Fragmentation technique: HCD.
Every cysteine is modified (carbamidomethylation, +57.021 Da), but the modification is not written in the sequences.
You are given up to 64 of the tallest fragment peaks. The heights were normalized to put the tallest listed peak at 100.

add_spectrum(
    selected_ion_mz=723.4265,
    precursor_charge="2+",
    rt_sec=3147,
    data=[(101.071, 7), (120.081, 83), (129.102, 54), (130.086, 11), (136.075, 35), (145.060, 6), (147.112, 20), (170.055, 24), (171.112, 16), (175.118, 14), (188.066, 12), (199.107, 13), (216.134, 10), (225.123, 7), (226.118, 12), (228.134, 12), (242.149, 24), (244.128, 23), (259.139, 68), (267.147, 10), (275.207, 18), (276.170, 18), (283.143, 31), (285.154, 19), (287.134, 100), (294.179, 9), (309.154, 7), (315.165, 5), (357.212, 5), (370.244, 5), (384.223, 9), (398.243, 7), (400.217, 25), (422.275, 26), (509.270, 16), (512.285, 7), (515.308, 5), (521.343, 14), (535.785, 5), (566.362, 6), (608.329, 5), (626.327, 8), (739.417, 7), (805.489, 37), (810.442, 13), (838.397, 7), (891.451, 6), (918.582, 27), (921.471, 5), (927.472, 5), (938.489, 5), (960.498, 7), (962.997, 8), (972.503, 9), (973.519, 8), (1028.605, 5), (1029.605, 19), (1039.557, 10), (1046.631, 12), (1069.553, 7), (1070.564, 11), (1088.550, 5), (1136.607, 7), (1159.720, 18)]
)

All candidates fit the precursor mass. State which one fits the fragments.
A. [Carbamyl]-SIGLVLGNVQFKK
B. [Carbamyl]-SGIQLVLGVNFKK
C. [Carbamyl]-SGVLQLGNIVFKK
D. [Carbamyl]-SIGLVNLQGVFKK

Candidate C, [Carbamyl]-SGVLQLGNIVFKK.

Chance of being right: 99%
What each peak is: immonium Q 101.071, immonium F 120.081, y1-H2O 129.102, y1-NH3 130.086, y1 147.112, b2-H2O 170.055, int(LG) 171.112, b2 188.066, int(NI) 228.134, int(LQ) 242.149, a3 259.139, y2 275.207, int(FK) 276.170, int(LGN) 285.154, b3 287.134, int(GNIV) 384.223, b4 400.217, y3 422.275, y9-NH3++ 515.308, y4 521.343, y7 805.489, y8 918.582, y9-NH3 1029.605, y9 1046.631, y10 1159.720